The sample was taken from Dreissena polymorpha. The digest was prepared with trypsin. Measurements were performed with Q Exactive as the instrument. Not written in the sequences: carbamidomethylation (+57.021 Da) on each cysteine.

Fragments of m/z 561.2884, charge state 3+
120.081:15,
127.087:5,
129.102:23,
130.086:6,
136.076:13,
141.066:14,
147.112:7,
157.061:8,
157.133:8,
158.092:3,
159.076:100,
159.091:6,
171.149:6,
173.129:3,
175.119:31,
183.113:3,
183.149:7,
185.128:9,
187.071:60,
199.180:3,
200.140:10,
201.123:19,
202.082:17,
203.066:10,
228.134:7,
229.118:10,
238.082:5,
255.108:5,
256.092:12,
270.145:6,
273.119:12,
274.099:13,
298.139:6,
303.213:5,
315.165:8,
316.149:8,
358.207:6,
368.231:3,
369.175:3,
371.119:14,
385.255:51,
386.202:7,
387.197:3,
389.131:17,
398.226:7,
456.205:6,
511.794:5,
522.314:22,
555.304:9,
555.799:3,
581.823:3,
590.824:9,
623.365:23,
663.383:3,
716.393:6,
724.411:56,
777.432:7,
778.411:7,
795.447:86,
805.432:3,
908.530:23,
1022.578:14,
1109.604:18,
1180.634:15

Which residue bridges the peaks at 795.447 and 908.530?
It works out to 113.083, which fits leucine or isoleucine (L/I) (residue mass 113.084).

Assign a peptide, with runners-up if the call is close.
1. DASDIASNLATTHPIR	confident, 99%

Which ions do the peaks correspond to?
175.119 (y(1)), 385.255 (y(3)), 522.314 (y(4)), 623.365 (y(5)), 724.411 (y(6)), 795.447 (y(7)), 398.226 (y(7)(2+)), 908.530 (y(8)), 1022.578 (y(9)), 511.794 (y(9)(2+)), 1109.604 (y(10)), 555.304 (y(10)(2+)), 1180.634 (y(11)), 590.824 (y(11)(2+)), 187.071 (b(2)), 389.131 (b(4)), 158.092 (y(1)-17), 368.231 (y(3)-17), 777.432 (y(7)-18), 778.411 (y(7)-17), 581.823 (y(11)-18(2+)), 256.092 (b(3)-18), 371.119 (b(4)-18), 159.076 (a(2)), 157.133 (IA-28 internal), 185.128 (IA internal), 200.140 (NL-28 internal), 201.123 (DI-28 internal), 202.082 (SN internal), 203.066 (SD internal), 228.134 (NL internal), 229.118 (DI internal), 255.108 (ASN-18 internal), 273.119 (ASN internal), 298.139 (SDI-18 internal), 315.165 (SNL internal), 316.149 (SDI internal), 386.202 (IASN internal)

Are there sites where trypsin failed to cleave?
No site was missed.

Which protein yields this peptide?
14-3-3 domain-containing protein (DPMN_086258, A0A9D3YH81), residues 156 to 171.

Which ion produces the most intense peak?
m/z 159.076 corresponds to a(2), i.e. the first 2 residues (DA), charge 1+, minus CO.

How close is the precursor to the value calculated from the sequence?
Theoretical m/z = 561.2883, thus error = +0.2 ppm.